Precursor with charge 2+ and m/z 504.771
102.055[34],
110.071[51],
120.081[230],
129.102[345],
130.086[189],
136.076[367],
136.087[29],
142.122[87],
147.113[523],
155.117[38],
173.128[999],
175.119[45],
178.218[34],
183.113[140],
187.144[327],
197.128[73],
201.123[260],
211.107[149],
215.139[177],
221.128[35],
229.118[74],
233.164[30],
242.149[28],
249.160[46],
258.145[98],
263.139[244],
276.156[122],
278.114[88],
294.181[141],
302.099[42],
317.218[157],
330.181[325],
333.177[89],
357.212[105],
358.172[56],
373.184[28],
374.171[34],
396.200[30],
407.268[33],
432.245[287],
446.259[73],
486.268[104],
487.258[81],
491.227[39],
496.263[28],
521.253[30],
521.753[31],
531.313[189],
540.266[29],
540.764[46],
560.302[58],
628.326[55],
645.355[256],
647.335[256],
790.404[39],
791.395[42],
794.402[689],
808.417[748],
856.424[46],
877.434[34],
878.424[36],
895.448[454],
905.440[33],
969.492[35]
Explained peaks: 147.11 (y1), 276.16 (y2), 333.18 (y3), 446.26 (y4), 560.30 (y5), 647.34 (y6), 794.40 (y7), 895.45 (y8), 215.14 (b2), 129.10 (y1-H2O), 130.09 (y1-NH3), 258.15 (y2-H2O), 877.43 (y8-H2O), 878.42 (y8-NH3), 197.13 (b2-H2O), 187.14 (a2), 496.26 (p-NH3++), 102.06 (immonium E), 120.08 (immonium F)
Potential peptides:
* ITFSNLGEK: 0.99
Explained intensity: 40%
Protein's organism: Homo sapiens
Measured neutral mass: 1007.527 Da
Order not fixed by the main ion series: none

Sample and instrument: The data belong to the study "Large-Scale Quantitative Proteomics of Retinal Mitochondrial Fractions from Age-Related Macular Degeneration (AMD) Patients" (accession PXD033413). Species of origin: Homo sapiens. Conditions of this sample: material: retinal pigment epithelium, organelle-enriched fraction; clinical group: no AMD (Minnesota Grading System stage 1). Digested with trypsin. Acquired on Orbitrap Fusion Lumos.